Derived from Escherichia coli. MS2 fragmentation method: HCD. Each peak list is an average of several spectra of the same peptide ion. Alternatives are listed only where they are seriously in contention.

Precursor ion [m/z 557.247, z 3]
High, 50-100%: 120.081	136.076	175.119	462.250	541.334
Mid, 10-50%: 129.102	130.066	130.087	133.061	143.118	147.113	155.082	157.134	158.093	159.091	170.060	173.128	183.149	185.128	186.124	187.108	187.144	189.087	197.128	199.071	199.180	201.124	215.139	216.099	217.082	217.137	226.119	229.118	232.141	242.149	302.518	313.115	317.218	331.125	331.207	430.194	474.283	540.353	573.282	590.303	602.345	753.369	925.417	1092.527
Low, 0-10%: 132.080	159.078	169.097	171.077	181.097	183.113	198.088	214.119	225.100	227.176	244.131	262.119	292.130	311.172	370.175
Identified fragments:
m/z 175.119: y1
m/z 232.141: y2
m/z 331.207: y3
m/z 462.250: y4
m/z 590.303: y5
m/z 753.369: y6
m/z 925.417: y8
m/z 217.082: b2
m/z 331.125: b3
m/z 430.194: b4
m/z 158.093: y1-NH3
m/z 573.282: y5-NH3
m/z 199.071: b2-H2O
m/z 313.115: b3-H2O
m/z 189.087: a2
m/z 136.076: Y immonium
m/z 159.091: W immonium
Best hit: DTNVWEGDYQMVGR (prob. 0.99)
Modifications: none
Calculated mass: 1668.7202 Da
Cleavages seen: 10 of 13
Organism: Escherichia coli